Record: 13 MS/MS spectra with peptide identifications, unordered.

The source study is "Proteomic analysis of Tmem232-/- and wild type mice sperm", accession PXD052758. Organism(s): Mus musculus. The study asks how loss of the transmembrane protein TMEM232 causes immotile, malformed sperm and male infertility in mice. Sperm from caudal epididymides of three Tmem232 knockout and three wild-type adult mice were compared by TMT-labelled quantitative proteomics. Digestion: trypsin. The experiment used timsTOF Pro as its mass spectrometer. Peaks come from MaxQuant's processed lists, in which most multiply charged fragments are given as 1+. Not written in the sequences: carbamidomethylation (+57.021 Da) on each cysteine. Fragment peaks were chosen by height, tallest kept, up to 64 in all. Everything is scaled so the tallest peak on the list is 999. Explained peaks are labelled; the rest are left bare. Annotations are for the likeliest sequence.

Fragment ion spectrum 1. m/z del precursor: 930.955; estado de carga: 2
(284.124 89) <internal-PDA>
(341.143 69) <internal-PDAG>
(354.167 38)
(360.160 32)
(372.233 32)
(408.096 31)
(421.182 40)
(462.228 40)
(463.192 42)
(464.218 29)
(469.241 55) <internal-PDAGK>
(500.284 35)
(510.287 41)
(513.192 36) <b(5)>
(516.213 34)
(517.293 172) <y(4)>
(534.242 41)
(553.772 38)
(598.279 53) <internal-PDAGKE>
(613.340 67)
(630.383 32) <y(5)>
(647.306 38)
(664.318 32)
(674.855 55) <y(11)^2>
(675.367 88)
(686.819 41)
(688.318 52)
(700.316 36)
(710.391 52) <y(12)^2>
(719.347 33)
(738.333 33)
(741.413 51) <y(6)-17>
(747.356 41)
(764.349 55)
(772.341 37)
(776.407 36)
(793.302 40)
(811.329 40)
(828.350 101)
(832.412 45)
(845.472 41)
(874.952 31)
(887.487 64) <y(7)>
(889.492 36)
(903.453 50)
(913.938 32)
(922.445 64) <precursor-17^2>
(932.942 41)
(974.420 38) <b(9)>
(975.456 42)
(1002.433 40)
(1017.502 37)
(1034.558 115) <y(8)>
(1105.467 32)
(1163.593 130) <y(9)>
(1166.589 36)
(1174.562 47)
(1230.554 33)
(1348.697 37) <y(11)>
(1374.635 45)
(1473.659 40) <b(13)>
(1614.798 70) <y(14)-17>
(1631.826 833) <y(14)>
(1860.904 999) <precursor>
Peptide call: NDPDAGKEFEQIEQLK (prob. 99%)
Modified residues: none; Theoretical neutral mass: 1859.8901 Da; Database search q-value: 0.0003; Source protein: Embigin (Emb, P21995); Residues whose order the peaks leave open: N1-D2, P3-D4, G6-K7, E10-Q11, Q14-K16

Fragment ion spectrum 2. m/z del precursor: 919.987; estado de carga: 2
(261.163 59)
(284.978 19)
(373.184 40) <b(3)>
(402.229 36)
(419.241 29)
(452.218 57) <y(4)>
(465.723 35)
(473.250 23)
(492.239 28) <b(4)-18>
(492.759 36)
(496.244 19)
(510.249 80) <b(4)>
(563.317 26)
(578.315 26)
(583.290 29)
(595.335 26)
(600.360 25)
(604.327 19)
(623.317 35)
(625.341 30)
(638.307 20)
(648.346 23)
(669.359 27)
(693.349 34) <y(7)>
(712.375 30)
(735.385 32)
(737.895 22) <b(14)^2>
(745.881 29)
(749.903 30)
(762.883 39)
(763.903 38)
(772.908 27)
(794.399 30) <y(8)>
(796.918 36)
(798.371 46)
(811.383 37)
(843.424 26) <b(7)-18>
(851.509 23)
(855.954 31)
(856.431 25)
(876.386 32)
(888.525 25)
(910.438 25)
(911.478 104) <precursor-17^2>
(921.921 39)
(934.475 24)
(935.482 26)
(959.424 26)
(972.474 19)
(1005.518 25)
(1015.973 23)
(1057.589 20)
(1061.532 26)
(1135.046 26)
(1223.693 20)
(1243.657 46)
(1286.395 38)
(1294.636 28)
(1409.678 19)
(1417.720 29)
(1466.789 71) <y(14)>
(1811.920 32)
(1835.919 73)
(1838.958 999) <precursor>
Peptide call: CVIHIHTLATAAVSSMK (prob. 90%)
Modified residues: only the fixed ones; Theoretical neutral mass: 1837.9543 Da; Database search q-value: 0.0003; Source protein: Gamma-adducin (Add3, Q9QYB5); Residues whose order the peaks leave open: C1-I3, I5-A9, A11-V13, S15-K17

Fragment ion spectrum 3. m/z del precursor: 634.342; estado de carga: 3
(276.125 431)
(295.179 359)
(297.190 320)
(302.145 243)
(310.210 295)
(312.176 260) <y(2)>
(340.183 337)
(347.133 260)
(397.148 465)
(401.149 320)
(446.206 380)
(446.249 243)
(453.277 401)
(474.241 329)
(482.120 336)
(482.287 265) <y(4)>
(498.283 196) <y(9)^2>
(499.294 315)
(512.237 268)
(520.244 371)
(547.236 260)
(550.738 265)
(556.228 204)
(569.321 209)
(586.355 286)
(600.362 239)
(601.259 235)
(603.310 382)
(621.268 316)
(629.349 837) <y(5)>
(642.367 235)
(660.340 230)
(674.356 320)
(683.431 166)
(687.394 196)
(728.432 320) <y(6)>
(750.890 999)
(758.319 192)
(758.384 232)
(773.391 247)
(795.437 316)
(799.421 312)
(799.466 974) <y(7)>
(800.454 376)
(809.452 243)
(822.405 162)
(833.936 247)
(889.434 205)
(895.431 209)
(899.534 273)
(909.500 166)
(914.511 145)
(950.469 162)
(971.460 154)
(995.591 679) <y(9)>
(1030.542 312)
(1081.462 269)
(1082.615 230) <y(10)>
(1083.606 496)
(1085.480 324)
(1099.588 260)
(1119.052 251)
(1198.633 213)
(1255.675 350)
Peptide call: IISWFGDSPVAVFGLHR (prob. 90%)
Modified residues: none; Theoretical neutral mass: 1899.9996 Da; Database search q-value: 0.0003; Source protein: Cysteine protease ATG4C (Atg4c, Q811C2); Residues whose order the peaks leave open: I1-D7, P9-V10, G14-L15, H16-R17

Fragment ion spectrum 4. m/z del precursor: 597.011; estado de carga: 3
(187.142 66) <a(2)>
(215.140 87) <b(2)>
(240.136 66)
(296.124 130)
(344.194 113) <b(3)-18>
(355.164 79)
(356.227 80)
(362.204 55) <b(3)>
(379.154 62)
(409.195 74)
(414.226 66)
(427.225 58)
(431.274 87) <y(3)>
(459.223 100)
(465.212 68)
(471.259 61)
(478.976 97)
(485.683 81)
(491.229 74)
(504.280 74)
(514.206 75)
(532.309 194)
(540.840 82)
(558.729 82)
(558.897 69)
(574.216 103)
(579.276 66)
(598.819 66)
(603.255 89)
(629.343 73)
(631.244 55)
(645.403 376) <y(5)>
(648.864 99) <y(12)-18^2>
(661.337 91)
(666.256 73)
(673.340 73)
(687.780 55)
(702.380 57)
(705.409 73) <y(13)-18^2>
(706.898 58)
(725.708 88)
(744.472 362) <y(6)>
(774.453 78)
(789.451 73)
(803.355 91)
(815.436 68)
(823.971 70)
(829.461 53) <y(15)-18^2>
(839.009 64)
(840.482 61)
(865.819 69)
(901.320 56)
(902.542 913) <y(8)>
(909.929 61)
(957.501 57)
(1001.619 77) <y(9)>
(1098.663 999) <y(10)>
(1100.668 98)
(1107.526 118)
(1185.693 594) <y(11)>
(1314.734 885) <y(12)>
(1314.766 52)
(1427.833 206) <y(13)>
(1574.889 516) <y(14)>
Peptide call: ITFIESPVSAVITRQK (prob. 99%)
Modified residues: none; Theoretical neutral mass: 1788.0145 Da; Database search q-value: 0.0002; Source protein: CUB and zona pellucida-like domain-containing protein 1 (Cuzd1, P70412); Residues whose order the peaks leave open: I1-T2, S9-A10, I12-T13, R14-K16

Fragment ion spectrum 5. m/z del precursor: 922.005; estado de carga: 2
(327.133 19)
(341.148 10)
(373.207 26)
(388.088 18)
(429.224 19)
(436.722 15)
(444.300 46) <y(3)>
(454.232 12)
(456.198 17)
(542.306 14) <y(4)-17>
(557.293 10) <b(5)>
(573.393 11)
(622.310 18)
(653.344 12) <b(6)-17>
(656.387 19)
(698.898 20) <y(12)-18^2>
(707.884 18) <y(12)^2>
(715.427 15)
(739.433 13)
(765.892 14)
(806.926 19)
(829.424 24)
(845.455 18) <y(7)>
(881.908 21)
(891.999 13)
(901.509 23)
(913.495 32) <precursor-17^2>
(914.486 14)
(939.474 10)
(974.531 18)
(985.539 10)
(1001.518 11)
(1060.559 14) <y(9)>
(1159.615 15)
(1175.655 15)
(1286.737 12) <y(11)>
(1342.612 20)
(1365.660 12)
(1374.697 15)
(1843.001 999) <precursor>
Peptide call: TLVDQILSQTANDLRR (prob. 90%)
Modified residues: none; Theoretical neutral mass: 1841.9959 Da; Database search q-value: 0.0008; Source protein: Tektin-1 (Tekt1, Q9DAJ2); Residues whose order the peaks leave open: T1-D4, S8-Q9, T10-D13, L14-R16

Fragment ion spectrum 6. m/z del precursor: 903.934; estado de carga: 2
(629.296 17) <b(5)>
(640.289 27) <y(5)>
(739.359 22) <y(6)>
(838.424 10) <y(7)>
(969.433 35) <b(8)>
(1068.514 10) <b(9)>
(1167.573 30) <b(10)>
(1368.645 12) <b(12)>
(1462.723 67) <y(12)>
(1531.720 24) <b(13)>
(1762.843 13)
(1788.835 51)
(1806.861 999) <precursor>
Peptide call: TQDQRPQDVVSNYEK (prob. 99%)
Modified residues: none; Theoretical neutral mass: 1805.8544 Da; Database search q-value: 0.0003; Source protein: Mitochondria-eating protein (Spata18, Q0P557); Residues whose order the peaks leave open: T1-D3, Q4-R5, P6-D8, S11-N12, E14-K15

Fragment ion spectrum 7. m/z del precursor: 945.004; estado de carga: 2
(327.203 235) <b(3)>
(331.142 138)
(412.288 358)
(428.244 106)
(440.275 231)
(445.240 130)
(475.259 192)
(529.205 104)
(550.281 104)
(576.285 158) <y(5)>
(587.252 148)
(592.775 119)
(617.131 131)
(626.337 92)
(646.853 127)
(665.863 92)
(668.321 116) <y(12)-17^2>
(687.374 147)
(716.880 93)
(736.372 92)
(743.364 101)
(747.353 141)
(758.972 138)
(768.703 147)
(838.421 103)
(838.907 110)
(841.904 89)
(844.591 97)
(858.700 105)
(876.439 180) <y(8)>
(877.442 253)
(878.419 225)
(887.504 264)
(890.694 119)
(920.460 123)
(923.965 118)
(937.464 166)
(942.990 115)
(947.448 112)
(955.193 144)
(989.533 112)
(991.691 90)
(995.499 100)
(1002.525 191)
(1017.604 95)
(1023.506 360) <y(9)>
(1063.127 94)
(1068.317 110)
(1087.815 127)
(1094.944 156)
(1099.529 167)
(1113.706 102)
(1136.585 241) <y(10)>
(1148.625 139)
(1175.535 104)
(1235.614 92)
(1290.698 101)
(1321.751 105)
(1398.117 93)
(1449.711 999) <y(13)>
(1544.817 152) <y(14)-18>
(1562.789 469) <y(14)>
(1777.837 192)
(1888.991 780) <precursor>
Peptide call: VLNLPTDLFNSVMNVGR (prob. 90%)
Modified residues: none; Theoretical neutral mass: 1887.9877 Da; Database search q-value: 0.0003; Source protein: Ropporin-1 (Ropn1, Q9ESG2); Residues whose order the peaks leave open: V1-N3, P5-D7, N10-V12, M13-R17

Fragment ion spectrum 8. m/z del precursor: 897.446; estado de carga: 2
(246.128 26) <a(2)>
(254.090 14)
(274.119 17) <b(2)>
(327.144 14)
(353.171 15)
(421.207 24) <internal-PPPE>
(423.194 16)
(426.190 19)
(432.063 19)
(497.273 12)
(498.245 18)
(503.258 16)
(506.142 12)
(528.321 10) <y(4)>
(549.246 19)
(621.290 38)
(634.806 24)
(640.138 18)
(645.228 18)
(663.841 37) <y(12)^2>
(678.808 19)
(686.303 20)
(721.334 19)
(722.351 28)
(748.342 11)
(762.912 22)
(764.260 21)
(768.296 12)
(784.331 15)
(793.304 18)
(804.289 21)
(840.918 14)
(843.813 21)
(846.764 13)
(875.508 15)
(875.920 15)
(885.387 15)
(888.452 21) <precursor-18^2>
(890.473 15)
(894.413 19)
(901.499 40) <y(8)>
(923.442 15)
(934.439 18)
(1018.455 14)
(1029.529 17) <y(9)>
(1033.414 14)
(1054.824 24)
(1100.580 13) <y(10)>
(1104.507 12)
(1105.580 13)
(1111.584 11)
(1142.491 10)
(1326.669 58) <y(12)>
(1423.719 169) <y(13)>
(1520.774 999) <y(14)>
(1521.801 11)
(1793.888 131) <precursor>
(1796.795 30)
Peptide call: CLPPPEAQTGQSQKPR (prob. 90%)
Modified residues: only the fixed ones; Theoretical neutral mass: 1792.8890 Da; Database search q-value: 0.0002; Source protein: Heat shock protein beta-9 (Hspb9, Q9DAM3); Residues whose order the peaks leave open: C1-L2, P5-E6, T9-S12, Q13-R16

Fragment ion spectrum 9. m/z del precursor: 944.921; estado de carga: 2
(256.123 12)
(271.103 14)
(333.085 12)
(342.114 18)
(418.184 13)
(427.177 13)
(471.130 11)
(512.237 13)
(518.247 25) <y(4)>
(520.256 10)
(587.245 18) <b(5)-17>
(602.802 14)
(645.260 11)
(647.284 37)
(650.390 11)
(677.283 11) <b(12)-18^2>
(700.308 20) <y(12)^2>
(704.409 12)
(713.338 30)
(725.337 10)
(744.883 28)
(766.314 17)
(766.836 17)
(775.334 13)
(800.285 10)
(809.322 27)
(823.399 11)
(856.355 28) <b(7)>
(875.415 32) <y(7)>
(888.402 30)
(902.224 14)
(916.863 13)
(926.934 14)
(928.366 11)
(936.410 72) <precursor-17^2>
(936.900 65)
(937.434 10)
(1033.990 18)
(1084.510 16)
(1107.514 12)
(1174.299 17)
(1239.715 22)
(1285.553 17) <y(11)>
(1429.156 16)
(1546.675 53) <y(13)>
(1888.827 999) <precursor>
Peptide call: NLDFNHDGTVEEDDLR (prob. 90%)
Modified residues: none; Theoretical neutral mass: 1887.8235 Da; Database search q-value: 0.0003; Residues whose order the peaks leave open: N1-D3, H6-D7, G8-T9, V10-E12, D13-R16

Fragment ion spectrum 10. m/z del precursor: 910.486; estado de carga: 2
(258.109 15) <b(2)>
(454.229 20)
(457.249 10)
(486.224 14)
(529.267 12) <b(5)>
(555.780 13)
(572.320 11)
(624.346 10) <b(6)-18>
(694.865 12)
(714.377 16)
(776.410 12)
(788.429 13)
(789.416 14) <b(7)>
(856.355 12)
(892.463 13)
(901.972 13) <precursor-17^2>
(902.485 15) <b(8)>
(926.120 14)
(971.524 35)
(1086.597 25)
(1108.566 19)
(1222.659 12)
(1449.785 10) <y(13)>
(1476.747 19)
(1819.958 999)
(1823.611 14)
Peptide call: EQLASIFLACTSPKVR (prob. 90%)
Modified residues: only the fixed ones; Theoretical neutral mass: 1818.9662 Da; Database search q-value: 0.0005; Source protein: Probable ATP-dependent RNA helicase DDX52 (Ddx52, Q8K301); Residues whose order the peaks leave open: E1-Q2, A4-S5, I6-F7, A9-R16

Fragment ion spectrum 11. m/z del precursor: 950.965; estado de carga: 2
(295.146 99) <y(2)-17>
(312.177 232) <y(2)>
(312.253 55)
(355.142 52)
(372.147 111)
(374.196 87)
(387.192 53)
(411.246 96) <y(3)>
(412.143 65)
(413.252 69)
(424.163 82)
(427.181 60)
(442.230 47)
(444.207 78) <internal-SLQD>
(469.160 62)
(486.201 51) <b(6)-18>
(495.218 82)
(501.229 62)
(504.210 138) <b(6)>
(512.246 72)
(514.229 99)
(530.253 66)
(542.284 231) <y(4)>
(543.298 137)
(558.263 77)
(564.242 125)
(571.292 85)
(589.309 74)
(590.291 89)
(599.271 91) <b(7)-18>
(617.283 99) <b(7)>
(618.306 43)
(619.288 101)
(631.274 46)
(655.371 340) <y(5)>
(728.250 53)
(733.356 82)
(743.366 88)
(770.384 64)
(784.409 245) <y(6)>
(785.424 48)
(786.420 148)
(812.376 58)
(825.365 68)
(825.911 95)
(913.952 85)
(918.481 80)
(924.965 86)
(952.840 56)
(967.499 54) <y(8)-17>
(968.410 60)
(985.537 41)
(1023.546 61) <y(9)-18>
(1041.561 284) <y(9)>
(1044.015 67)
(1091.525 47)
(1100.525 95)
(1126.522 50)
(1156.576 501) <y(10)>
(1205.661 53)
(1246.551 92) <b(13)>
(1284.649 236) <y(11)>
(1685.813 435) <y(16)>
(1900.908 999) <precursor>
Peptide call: SQGGSSLQDGSLELMVHR (prob. 99%)
Modified residues: none; Theoretical neutral mass: 1899.9109 Da; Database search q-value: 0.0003; Source protein: Lysosomal alpha-mannosidase (Man2b1, O09159); Residues whose order the peaks leave open: S1-Q2, G3-S6, G10-L12, H17-R18

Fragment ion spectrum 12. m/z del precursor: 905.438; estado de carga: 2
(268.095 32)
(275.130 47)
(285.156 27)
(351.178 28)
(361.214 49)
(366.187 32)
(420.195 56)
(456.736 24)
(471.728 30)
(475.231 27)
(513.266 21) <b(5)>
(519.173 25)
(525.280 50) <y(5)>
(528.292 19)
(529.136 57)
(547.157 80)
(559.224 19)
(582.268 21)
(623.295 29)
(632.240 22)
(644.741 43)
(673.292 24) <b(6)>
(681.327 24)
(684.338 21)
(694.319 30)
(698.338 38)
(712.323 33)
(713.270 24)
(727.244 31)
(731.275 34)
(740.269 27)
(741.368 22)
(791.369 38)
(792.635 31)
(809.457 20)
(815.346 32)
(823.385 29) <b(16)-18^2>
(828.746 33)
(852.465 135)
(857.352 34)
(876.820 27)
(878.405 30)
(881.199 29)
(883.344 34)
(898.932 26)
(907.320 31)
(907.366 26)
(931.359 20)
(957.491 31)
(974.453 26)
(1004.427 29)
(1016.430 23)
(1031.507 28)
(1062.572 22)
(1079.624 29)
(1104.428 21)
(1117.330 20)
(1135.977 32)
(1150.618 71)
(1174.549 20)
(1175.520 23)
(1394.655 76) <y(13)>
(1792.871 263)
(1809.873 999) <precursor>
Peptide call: ESAKPCEAEGILPSHGK (prob. 90%)
Modified residues: only the fixed ones; Theoretical neutral mass: 1808.8727 Da; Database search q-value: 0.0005; Source protein: NADH:ubiquinone oxidoreductase core subunit V3 (Ndufv3, Q3U422); Residues whose order the peaks leave open: E1-K4, E7-L12, P13-K17

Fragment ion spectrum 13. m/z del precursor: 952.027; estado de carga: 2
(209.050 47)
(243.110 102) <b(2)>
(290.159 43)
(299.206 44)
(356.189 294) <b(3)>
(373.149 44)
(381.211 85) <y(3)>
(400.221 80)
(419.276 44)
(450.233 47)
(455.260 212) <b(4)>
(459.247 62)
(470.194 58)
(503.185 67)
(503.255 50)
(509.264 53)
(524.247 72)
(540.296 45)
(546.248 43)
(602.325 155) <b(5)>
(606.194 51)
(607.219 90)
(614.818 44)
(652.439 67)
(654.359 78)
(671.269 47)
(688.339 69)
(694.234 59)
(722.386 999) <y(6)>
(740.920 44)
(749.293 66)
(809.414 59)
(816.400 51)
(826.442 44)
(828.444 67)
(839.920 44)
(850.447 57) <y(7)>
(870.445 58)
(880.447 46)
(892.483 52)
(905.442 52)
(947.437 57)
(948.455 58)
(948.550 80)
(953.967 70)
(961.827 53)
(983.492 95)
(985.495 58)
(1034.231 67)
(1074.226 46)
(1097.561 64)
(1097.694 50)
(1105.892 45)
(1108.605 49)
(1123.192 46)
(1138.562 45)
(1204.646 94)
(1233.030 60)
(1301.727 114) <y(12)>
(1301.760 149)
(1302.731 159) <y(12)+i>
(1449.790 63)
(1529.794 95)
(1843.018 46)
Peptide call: NQIVFPAGILQPPFFSK (prob. 90%)
Modified residues: none; Theoretical neutral mass: 1902.0404 Da; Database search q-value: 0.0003; Source protein: Membrane metallo-endopeptidase-like 1 (Mmel1, Q9JLI3); Residues whose order the peaks leave open: N1-Q2, P6-L10, P12-F14, F15-K17